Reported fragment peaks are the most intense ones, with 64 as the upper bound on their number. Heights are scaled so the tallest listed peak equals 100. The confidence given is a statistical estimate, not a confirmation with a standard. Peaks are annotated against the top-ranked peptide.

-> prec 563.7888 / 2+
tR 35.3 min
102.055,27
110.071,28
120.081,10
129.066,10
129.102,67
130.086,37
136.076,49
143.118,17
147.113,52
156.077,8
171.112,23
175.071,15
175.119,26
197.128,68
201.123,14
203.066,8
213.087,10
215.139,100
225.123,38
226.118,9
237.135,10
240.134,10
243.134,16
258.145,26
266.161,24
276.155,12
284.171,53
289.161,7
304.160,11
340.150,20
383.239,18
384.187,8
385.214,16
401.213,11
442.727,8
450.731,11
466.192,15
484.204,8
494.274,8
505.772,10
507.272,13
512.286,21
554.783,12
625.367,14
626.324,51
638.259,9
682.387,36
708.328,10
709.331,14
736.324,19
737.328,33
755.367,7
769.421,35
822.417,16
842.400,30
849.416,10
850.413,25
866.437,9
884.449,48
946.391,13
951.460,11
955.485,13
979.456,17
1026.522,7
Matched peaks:
  147.113 y1
  284.171 y2
  383.239 y3
  512.286 y4
  625.367 y5
  682.387 y6
  769.421 y7
  385.214 y7(2+)
  884.449 y8
  442.727 y8(2+)
  243.134 b2
  129.102 y1-H2O
  130.086 y1-NH3
  266.161 y2-H2O
  494.274 y4-H2O
  866.437 y8-H2O
  225.123 b2-H2O
  340.150 b3-H2O
  484.204 b5-H2O
  102.055 a1
  215.139 a2
  554.783 precursor-H2O(2+)
  143.118 internal GL-CO
  171.112 internal GL
  175.071 internal DS-CO
  203.066 internal DS
  237.135 internal VH
  240.134 internal SGL-H2O
  258.145 internal SGL
  110.071 immonium H
Potential peptides:
- ELDSGLEVHK (confidence 99%)
Mods: none
Theoretical neutral mass: 1125.5666 Da
Backbone bonds with an ion: 8 of 9
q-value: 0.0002
Protein: BTB/POZ domain-containing protein KCTD3 (KCTD3, Q9Y597)
Position in protein: 721-730
Precursor neutral mass: 1125.563 Da
Order taken from the database: E1-L2

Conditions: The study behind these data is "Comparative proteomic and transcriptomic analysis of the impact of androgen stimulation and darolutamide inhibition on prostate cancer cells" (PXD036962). The origin of the sample is Homo sapiens. Recorded for this sample: strain: VCaP; material: prostate cancer cell line. Digestion was done with trypsin. Spectra were acquired by HCD fragmentation; the instrument was Q Exactive Plus.